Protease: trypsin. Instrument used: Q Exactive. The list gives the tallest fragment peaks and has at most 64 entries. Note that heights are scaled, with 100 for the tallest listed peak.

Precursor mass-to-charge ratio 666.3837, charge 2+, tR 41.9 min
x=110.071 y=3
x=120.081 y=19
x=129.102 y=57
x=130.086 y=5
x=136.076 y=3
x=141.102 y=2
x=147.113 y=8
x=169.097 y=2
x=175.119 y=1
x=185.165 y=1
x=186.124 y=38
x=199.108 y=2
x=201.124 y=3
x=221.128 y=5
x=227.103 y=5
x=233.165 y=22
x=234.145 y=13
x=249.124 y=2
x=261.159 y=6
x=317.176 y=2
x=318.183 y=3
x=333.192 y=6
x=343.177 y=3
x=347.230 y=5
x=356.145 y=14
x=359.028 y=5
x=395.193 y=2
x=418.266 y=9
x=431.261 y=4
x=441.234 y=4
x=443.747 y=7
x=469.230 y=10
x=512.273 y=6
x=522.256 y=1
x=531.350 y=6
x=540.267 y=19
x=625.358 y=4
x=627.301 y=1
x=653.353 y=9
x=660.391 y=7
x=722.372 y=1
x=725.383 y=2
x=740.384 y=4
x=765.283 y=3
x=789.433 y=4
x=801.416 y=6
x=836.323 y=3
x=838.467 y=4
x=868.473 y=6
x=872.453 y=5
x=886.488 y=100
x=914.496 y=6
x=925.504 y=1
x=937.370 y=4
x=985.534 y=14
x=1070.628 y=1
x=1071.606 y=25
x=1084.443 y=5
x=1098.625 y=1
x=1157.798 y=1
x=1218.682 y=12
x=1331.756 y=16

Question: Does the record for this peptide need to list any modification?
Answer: No reportable modification.

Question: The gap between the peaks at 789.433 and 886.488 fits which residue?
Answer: The distance between the peaks is 97.055, which fits the residue mass of proline (P), 97.053.

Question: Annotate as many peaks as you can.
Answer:
y8: 886.488
y1-H2O: 129.102
GK internal: 186.124
y10: 1071.606
a2: 233.165
PEEIA internal: 540.267
imm(F): 120.081
prec: 1331.756
PEE internal: 356.145
b9: 985.534
y2: 234.145
y11: 1218.682
PEEI internal: 469.230
y4: 418.266
PEEIAL internal: 653.353
y1: 147.113
y6: 660.391
y8++: 443.747
FGK internal: 333.192
y8-H2O: 868.473
b8: 914.496
b2: 261.159
b7: 801.416
y5: 531.350
PE internal: 227.103
y1-NH3: 130.086
y3: 347.230
y7: 789.433
b3: 318.183
LS internal: 201.124
PE-CO internal: 199.108
b10: 1098.625
a10: 1070.628

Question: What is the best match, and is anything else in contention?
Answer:
  LFGKPEEIALSK | confident

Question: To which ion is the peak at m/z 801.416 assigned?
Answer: The peak at m/z 801.416 comes from b7, that is, the first 7 residues (LFGKPEE), charge 1+.

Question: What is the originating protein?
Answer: HlyC/CorC family transporter (FUT82_15075, A0A0B7GTP3, Treponema phagedenis), residues 96 to 107 (shared; other genes: 1).

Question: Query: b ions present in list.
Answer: b2, b3, b7, b8, b9 and b10.

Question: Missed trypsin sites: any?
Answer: None present.